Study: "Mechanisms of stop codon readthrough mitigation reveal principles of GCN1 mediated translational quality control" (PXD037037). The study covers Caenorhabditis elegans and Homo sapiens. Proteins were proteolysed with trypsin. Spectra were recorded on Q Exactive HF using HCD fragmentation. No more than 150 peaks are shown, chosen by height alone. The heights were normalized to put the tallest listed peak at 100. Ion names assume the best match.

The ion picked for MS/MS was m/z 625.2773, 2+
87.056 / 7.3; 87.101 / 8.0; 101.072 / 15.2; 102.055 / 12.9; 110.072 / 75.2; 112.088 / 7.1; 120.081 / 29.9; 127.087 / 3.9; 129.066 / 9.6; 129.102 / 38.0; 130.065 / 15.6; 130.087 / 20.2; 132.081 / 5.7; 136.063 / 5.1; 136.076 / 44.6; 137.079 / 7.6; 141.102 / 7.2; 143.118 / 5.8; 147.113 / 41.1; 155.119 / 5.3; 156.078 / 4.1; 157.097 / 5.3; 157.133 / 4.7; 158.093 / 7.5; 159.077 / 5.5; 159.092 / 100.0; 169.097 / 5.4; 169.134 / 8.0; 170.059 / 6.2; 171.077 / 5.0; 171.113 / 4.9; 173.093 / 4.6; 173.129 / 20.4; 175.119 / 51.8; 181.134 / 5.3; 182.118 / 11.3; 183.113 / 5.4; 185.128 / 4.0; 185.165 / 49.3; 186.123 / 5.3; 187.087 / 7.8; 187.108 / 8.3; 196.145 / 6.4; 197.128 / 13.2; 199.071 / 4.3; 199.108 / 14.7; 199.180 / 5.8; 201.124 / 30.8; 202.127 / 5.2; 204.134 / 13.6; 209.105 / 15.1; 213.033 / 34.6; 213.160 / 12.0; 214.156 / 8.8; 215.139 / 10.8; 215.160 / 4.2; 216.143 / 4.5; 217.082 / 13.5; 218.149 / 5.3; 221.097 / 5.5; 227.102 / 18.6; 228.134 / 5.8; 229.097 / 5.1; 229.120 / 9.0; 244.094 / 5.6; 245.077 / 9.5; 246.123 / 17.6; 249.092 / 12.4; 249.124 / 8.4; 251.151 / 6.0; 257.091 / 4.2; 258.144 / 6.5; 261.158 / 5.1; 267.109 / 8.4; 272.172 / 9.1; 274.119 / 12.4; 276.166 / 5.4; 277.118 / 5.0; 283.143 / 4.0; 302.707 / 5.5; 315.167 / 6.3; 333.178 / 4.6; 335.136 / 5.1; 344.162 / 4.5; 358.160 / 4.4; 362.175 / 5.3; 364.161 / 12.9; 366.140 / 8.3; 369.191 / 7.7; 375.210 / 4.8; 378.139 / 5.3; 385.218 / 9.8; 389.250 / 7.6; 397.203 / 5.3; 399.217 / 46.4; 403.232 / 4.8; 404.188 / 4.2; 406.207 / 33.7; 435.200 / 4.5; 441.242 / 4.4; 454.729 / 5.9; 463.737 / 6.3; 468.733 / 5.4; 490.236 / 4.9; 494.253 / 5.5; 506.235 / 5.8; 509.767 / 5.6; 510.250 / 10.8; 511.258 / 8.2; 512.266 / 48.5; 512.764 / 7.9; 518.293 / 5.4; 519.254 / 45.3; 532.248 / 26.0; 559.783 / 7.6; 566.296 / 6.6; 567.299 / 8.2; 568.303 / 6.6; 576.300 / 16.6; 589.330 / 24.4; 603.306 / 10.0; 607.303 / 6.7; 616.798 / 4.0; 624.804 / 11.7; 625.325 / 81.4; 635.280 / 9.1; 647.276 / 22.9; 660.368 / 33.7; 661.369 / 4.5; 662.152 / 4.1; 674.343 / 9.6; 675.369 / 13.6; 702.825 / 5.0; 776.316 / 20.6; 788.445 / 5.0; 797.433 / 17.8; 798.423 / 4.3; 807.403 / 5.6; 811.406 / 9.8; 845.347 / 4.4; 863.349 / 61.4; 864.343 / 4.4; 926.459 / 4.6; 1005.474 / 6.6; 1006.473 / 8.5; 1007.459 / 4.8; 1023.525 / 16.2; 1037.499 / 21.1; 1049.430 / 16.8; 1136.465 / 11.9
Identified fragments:
87.056 imm. N
101.072 imm. Q
102.055 imm. E
112.088 imm. R-NH3
158.093 y1-NH3
159.092 imm. W
173.129 a2
175.119 y1
183.113 b2-H2O
201.124 b2
202.127 b2+i
369.191 b3-H2O
404.188 y3
532.248 y4
647.276 y5
776.316 y6
845.347 y7-H2O
863.349 y7
1049.430 y8
1136.465 y9
Interpretation: LSWSEDQNDR
ID confidence: 99%
Alternatives: none in contention
Theoretical neutral mass: 1248.5371 Da; Precursor error: +2.4 ppm; Backbone bonds with an ion: 8 of 9; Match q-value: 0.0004; Protein match: HECT-type E3 ubiquitin transferase (eel-1, U4PBY0); Position in protein: 1870-1879; Species: Caenorhabditis elegans; Observed mass: 1248.540 Da; Order taken from the database: N8-D9